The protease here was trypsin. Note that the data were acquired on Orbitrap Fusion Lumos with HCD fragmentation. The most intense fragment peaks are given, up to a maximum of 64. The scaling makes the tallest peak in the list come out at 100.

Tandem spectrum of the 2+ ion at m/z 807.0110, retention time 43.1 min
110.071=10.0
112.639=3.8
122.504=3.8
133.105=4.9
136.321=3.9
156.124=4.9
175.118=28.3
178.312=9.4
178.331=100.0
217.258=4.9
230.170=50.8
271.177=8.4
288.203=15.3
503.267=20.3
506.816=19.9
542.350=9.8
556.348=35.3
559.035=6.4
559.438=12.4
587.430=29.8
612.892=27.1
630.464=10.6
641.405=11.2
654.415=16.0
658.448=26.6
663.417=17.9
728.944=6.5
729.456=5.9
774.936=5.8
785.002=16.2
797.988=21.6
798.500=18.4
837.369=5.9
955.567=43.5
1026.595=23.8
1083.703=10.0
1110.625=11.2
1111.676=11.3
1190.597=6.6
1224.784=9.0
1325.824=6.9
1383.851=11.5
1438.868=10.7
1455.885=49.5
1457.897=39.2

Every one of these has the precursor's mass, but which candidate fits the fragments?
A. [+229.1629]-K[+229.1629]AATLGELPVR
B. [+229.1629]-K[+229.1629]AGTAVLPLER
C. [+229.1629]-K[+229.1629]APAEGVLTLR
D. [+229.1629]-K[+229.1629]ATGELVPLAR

Select C ([+229.1629]-K[+229.1629]APAEGVLTLR). The b and y ion matches total 4 for A, 4 for B, 12 for C and 4 for D.

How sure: 0.99
Peak annotations: 175.118: y_1; 230.170: tag ion; 271.177: y_2-NH3; 288.203: y_2; 506.816: b_6++; 556.348: b_7++; 559.438: a_1; 587.430: b_1; 612.892: b_8++; 630.464: a_2; 641.405: y_6-NH3; 654.415: b_9-H2O++; 663.417: b_9++; 798.500: prec-NH3++; 955.567: y_9; 1026.595: y_10; 1083.703: a_7; 1111.676: b_7; 1224.784: b_8; 1325.824: b_9